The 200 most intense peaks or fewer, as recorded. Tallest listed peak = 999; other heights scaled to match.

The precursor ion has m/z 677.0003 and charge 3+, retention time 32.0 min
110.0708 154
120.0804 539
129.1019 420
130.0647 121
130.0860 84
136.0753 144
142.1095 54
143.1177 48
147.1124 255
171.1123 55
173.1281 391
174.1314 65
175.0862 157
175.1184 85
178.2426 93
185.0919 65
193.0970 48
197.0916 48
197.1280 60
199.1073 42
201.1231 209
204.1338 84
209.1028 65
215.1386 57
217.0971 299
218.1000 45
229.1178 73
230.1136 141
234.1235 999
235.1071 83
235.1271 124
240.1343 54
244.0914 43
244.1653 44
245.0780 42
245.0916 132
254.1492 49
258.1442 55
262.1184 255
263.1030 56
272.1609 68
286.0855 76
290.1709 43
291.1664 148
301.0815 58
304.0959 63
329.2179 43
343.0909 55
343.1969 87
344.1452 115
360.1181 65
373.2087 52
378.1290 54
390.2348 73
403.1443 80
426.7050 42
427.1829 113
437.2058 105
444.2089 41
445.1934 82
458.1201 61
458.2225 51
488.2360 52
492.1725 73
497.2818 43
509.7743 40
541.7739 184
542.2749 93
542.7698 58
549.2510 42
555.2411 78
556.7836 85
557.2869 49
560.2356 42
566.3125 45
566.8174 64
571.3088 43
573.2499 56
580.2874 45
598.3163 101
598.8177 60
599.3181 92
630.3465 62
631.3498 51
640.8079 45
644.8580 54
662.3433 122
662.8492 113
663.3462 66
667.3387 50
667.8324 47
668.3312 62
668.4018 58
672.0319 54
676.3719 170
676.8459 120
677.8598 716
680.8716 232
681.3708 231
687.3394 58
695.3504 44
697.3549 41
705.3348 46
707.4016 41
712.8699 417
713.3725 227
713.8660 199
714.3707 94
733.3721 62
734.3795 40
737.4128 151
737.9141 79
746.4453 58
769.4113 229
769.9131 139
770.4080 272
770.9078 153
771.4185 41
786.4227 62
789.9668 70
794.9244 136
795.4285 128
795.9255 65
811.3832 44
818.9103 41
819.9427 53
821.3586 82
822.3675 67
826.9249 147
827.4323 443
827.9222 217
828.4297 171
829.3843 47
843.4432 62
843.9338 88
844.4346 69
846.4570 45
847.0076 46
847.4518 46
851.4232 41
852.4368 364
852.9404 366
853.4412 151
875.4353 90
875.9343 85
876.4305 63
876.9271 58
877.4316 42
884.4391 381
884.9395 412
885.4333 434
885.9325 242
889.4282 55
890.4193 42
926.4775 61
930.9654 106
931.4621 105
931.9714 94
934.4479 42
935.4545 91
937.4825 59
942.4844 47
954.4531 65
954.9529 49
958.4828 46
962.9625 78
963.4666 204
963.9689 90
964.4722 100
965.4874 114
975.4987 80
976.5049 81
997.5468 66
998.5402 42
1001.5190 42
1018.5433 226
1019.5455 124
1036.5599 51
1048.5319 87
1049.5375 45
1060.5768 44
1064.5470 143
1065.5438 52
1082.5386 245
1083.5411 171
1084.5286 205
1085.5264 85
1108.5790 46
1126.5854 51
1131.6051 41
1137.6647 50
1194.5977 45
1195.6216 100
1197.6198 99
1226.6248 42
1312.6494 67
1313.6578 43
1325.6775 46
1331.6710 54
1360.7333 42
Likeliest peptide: NFDDLTQIPRPTGHM(ox)E(me)K (very likely)
Mods: oxidation on M15 and methylation on E16 | Elemental formula: C87H137N25O29S | Calculated monoisotopic mass: 2027.9735 Da | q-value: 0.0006 | Measured neutral mass: 2027.979 Da | Order taken from the database: N1-F2, P9-R10, P11-H14
Fragment assignments: 234.1235 is a2; 120.0804 is imm(F); 885.4333 is y15++ 13C2; 129.1019 is y1-H2O; 712.8699 is y12++; 884.9395 is y15++ 13C; 884.4391 is y15++; 852.9404 is y15-CH4SO++ 13C; 852.4368 is y15-CH4SO++; 147.1124 is y1; 262.1184 is b2; 1082.5386 is y9; 885.9325 is y15++ 13C3; 680.8716 is y12-CH4SO++; 681.3708 is y12-CH4SO++ 13C; 769.4113 is y13++; 713.3725 is y12++ 13C; 1018.5433 is y9-CH4SO; 541.7739 is y9++; 1083.5411 is y9 13C; 110.0708 is imm(H); 853.4412 is y15-CH4SO++ 13C2; 737.4128 is y13-CH4SO++; 826.9249 is y14++; 769.9131 is y13++ 13C; 794.9244 is y14-CH4SO++; 245.0916 is b2-NH3; 795.4285 is y14-CH4SO++ 13C; 235.1271 is a2 13C; 1019.5455 is y9-CH4SO 13C; 662.3433 is y11++; 344.1452 is int(DDL); 662.8492 is y11++ 13C; 437.2058 is y3; 598.3163 is y10++; 1195.6216 is y10; 542.2749 is y9++ 13C; 875.4353 is y15-H2O++; 343.1969 is int(LTQ); 875.9343 is y15-H2O++ 13C; 130.0860 is y1-NH3; 445.1934 is int(DDLT); 737.9141 is y13-CH4SO++ 13C; 492.1725 is b4; 272.1609 is y2-H2O; 663.3462 is y11++ 13C2; 795.9255 is y14-CH4SO++ 13C2; 360.1181 is b3-NH3; 566.8174 is y10-CH4SO++ 13C; 876.4305 is y15-H2O++ 13C2; 668.3312 is y6-CH4SO; 630.3465 is y11-CH4SO++; 598.8177 is y10++ 13C; 876.9271 is y15-H2O++ 13C3; 378.1290 is int(FDD); 373.2087 is y3-CH4SO; 458.2225 is int(DLTQ); 829.3843 is y7; 566.3125 is y10-CH4SO++; 811.3832 is y7-H2O; 290.1709 is y2; 1360.7333 is y12-CH4SO; 509.7743 is y9-CH4SO++

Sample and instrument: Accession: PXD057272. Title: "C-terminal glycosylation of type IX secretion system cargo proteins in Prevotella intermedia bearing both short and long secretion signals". The sample analysed here came from Prevotella intermedia ATCC 25611 = DSM 20706. Sample conditions: strain: ATCC 25611; medium: brain-heart infusion and tryptic soy broth with hemin, vitamin K and cysteine; time: 24 h growth. Protease for the digest: trypsin. What were the spectra measured on? Orbitrap Fusion Lumos.